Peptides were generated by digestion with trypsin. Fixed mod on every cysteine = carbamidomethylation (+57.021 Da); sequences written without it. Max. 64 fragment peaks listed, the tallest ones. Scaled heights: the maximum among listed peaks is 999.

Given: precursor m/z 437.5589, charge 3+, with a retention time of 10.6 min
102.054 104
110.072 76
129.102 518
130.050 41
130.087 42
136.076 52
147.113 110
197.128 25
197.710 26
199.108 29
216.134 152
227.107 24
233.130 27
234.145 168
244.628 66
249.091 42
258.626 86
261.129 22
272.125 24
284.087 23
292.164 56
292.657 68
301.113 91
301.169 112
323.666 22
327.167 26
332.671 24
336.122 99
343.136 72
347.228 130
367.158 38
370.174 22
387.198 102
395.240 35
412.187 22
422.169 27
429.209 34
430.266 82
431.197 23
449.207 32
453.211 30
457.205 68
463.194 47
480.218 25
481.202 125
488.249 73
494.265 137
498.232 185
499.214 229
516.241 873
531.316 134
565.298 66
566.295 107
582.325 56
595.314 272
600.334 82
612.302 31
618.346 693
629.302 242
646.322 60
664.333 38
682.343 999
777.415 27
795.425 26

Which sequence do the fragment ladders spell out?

Precursor m/z = 437.5589, charge = 3+, neutral mass = 1309.655 Da.

Reading the y ions from the C-terminus, with water plus a proton (19.018) as the start:
y1 147.113: +128.095 = K
y2 234.145: +87.032 = S
y3 347.228: +113.083 = L/I
y4 494.265: +147.037 = M(+15.99)
y5 595.314: +101.049 = T
y6 682.343: +87.029 = S
y7 795.425: +113.082 = L/I
Spacing between the final y ion and MH+: 515.24 = a gap that this step does not resolve

b series read N-terminus first; origin at a proton (1.007):
b2 216.134: +215.127 = a gap consistent with K + S
b4 387.198: +171.064 = a gap consistent with G + N
b5 516.241: +129.043 = E

Putting the steps together: <215.127><171.064>ELSTM(ox)LSK. This is not a full sequence. I and L are not distinguished.

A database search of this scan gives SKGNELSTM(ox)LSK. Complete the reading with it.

The gap of 215.127 is SK, calculated 215.127.
The gap of 171.064 is GN, calculated 171.064.
The peptide's calculated mass is 1309.655 Da.

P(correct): 99%
Explained peaks:
- y1, 147.113
- y2, 234.145
- y3, 347.228
- y4, 494.265
- y5, 595.314
- y6, 682.343
- y7, 795.425
- b2, 216.134
- b4, 387.198
- b5, 516.241
- b5^2, 258.626
- y1-H2O, 129.102
- y1-NH3, 130.087
- y4-CH4SO, 430.266
- y5-CH4SO, 531.316
- y6-CH4SO, 618.346
- y6-H2O, 664.333
- y6-H2O^2, 332.671
- y7-H2O, 777.415
- b2-NH3, 199.108
- b4-NH3, 370.174
- b5-H2O, 498.232
- b5-NH3, 499.214
- b6-NH3, 612.302
- a5, 488.249
- int. M(ox)L-CO, 233.130
- int. TM(ox), 249.091
- int. M(ox)L, 261.129
- int. GNE, 301.113
- int. STM(ox), 336.122
- int. KGNE, 429.209
- int. LSTM(ox), 449.207
- Imm-E, 102.054